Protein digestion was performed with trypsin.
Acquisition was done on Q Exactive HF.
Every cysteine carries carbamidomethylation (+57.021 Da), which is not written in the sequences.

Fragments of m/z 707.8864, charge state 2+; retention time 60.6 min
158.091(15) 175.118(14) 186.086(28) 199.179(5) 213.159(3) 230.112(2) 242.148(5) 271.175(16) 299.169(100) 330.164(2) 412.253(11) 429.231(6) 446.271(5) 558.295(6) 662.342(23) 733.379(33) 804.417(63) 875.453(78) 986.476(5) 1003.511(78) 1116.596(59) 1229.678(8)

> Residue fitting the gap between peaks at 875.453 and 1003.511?
Taking the difference yields 128.058, in agreement with glutamine (Q), residue mass 128.059.

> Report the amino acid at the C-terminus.
It is arginine (R).

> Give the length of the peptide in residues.
14 amino acid residues.

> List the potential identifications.
NALLQAAASELASR (near certain, 99%)

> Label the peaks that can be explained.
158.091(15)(a2) 175.118(14)(y1) 186.086(28)(b2) 199.179(5)(n/a) 213.159(3)(n/a) 230.112(2)(int(AAS)) 242.148(5)(int(LQ)) 271.175(16)(a3) 299.169(100)(b3) 330.164(2)(int(SEL)) 412.253(11)(b4) 429.231(6)(n/a) 446.271(5)(y4) 558.295(6)(n/a) 662.342(23)(y6) 733.379(33)(y7) 804.417(63)(y8) 875.453(78)(y9) 986.476(5)(y10-NH3) 1003.511(78)(y10) 1116.596(59)(y11) 1229.678(8)(y12)

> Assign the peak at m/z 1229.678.
You are looking at y12 at m/z 1229.678, which corresponds to the last 12 residues (LLQAAASELASR), charge 1+.